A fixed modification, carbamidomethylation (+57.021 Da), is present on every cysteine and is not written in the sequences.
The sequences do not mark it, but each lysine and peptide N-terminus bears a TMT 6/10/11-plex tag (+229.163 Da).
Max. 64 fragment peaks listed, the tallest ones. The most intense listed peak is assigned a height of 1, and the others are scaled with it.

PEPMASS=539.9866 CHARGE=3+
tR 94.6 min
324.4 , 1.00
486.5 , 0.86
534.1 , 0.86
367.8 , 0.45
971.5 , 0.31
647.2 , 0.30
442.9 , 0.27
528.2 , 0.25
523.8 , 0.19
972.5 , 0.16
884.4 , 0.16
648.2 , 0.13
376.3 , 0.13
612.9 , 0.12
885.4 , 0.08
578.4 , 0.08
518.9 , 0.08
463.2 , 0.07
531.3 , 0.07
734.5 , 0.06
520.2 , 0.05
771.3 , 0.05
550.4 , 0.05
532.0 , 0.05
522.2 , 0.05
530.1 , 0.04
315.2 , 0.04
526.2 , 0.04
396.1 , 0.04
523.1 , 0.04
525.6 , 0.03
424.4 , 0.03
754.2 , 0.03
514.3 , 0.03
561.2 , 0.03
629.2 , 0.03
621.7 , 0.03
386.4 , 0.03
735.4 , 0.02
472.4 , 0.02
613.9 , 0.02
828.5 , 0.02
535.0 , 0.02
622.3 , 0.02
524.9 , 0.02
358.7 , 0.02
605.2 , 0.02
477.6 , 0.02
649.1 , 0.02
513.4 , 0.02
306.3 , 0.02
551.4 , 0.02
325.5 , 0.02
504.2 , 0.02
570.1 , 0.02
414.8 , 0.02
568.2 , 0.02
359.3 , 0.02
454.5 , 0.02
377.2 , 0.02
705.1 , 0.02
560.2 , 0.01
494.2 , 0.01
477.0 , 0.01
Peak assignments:
376.3,y1
463.2,y2
550.4,y3
647.2,y4
324.4,y4++
734.5,y5
367.8,y5++
424.4,y6++
771.3,b5
884.4,b6
442.9,b6++
971.5,b7
486.5,b7++
578.4,b9++
612.9,b10-H2O++
315.2,a1
534.1,parent-H2O+++
377.2,y1 M+1
551.4,y3 M+1
648.2,y4 M+1
735.4,y5 M+1
885.4,b6 M+1
972.5,b7 M+1
Putative IDs:
  LLDEALSPSSK	0.99
Explained intensity: 78%
Bond coverage: 6 of 10
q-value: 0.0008
From protein: Chromosome alignment-maintaining phosphoprotein 1 (Champ1, Q8K327)
Residues: 597-607
Protein's organism: Mus musculus

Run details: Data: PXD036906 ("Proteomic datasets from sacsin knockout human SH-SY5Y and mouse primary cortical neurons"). Origin (species): Mus musculus. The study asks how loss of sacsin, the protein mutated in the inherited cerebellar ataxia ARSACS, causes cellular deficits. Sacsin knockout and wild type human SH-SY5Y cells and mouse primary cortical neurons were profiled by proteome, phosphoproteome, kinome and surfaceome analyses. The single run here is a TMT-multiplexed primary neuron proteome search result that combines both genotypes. Cleaved with trypsin. Ions fragmented via CID. Fragment m/z values are accurate only to about 0.5.